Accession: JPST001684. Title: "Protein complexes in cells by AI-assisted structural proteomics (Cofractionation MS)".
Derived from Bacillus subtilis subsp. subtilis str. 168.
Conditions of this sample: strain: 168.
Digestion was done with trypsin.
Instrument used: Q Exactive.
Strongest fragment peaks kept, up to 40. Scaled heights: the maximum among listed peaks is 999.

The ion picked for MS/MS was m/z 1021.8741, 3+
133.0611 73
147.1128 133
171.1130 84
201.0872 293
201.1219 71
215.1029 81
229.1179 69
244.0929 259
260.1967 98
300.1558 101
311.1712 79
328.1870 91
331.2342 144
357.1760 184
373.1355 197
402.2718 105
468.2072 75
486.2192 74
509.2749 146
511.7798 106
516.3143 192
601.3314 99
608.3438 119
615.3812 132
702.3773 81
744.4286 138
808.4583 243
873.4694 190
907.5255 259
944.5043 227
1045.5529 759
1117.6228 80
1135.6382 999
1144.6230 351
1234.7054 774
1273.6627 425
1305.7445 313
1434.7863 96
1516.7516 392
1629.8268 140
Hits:
1. VPTPNVSLVDLVAELN[Deamidated]QEVTAEEVNAALK, probability 0.85
2. VPTPNVSLVDLVAELNQ[Deamidated]EVTAEEVNAALK, probability 0.15
Elemental formula: C134H223N33O48
Precursor error: -0.6 ppm
Share of listed intensity explained: 95%
Cleavages seen: 21 of 28
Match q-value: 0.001
Source protein: Glyceraldehyde-3-phosphate dehydrogenase 1 (gapA, P09124)
Location: 234-262
Measured neutral mass: 3062.600 Da
Order not shown by the fragments: V1-N5, S7-L8, D10-L11, N16-Q17
Annotated peaks, assuming the first: {"1135.6382": "b11", "1234.7054": "b12", "1045.5529": "y10", "1273.6627": "y12", "1516.7516": "y14", "1144.6230": "y11", "1305.7445": "b13", "201.0872": "internal AE", "244.0929": "internal N[Deamidated]Q", "907.5255": "b9", "808.4583": "b8", "944.5043": "y9", "373.1355": "internal N[Deamidated]QE", "516.3143": "y5", "873.4694": "y8", "357.1760": "internal LN[Deamidated]Q", "509.2749": "b5", "331.2342": "y3", "1629.8268": "y15", "744.4286": "y7", "147.1128": "y1", "615.3812": "y6", "608.3438": "b6", "402.2718": "y4", "300.1558": "internal VAE", "260.1967": "y2", "1434.7863": "b14", "328.1870": "internal LVD", "171.1130": "internal VA", "215.1029": "internal VD", "1117.6228": "b11-H2O", "311.1712": "internal PNV", "486.2192": "internal ELN[Deamidated]Q", "201.1219": "internal SL", "229.1179": "internal DL"}